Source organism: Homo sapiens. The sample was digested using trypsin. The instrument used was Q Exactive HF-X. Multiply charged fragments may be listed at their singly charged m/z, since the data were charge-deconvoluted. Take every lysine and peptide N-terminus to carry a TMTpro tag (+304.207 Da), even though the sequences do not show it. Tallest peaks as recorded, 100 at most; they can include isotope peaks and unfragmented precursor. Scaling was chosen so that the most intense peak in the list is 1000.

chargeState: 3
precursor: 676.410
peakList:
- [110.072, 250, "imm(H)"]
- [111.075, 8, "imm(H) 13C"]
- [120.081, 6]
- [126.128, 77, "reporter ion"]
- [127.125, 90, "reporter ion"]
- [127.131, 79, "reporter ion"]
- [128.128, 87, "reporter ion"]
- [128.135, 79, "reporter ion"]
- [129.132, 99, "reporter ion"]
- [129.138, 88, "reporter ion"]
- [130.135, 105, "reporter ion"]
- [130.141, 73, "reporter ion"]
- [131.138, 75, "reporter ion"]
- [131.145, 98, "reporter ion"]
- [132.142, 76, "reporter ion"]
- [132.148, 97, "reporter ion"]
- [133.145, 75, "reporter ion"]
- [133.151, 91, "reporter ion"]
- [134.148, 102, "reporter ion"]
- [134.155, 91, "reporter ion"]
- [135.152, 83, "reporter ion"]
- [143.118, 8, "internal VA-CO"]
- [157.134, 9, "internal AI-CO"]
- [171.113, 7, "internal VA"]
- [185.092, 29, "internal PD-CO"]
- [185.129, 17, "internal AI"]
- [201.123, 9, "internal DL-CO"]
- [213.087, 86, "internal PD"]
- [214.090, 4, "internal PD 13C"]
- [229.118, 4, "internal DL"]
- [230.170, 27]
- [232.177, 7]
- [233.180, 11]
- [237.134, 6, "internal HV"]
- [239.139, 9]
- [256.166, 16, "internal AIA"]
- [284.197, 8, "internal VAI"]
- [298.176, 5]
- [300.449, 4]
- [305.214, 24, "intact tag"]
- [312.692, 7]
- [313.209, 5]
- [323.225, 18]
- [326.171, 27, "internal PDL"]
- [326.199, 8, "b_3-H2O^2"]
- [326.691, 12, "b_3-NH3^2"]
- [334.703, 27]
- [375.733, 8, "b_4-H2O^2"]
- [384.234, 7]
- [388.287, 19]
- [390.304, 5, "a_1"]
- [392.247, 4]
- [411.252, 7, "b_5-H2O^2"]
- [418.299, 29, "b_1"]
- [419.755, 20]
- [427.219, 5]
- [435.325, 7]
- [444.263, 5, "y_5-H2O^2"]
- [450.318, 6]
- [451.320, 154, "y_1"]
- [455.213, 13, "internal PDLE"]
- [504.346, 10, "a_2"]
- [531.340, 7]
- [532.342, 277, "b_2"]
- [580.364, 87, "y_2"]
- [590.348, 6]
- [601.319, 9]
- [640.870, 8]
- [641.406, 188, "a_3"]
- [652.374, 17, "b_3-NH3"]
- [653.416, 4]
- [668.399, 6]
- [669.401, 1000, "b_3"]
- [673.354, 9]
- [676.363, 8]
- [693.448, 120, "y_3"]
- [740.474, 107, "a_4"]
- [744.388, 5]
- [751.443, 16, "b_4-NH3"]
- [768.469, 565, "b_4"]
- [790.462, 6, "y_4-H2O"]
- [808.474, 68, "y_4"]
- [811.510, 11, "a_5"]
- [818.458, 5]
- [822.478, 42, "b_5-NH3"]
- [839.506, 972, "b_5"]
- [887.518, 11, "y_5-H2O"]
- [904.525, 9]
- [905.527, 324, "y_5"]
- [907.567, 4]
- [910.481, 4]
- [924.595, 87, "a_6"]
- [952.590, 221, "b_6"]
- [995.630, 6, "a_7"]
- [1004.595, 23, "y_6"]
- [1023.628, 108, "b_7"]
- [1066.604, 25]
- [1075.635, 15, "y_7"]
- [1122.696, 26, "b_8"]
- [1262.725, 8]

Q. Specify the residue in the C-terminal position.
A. The residue is lysine (K).

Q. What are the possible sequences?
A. LNHVAIAVPDLEK (near certain)